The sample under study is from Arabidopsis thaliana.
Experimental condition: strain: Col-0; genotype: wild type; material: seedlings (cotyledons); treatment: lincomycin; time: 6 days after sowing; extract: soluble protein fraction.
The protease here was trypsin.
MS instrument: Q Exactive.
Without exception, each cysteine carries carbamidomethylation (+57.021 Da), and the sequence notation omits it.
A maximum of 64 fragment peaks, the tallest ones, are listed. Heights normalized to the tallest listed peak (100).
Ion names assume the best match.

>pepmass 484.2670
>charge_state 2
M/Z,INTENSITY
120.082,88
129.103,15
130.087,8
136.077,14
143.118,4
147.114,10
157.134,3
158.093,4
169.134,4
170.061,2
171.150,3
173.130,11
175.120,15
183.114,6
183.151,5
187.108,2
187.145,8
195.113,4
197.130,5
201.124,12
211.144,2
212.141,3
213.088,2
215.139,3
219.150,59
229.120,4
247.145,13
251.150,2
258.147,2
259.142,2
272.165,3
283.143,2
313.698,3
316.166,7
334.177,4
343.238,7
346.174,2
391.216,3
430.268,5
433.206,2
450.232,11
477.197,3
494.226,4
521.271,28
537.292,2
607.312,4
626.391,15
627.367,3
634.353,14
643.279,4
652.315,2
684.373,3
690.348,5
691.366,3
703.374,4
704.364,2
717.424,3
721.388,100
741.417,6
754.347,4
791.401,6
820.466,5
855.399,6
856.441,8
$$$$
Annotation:
  175.120 y1 +R
  450.232 y4 +SST
  521.271 y5 +A
  634.353 y6 +L
  721.388 y7 +S
  247.145 b2 +FV
  334.177 b3 +S
  158.093 y1-NH3
  259.142 y2-NH3
  346.174 y3-NH3
  433.206 y4-NH3
  703.374 y7-H2O
  704.364 y7-NH3
  316.166 b3-H2O
  219.150 a2
  173.130 int. SL-CO
  183.114 int. SL-H2O
  187.108 int. VS
  201.124 int. SL
  120.082 immonium F
Peptide candidates:
1. FVSLASSTR, probability 0.99
PTMs: none; Calculated monoisotopic mass: 966.5134 Da; Mass error: +6.2 ppm; Observed mass: 966.519 Da; Residues whose order the peaks leave open: F1-V2, S6-T8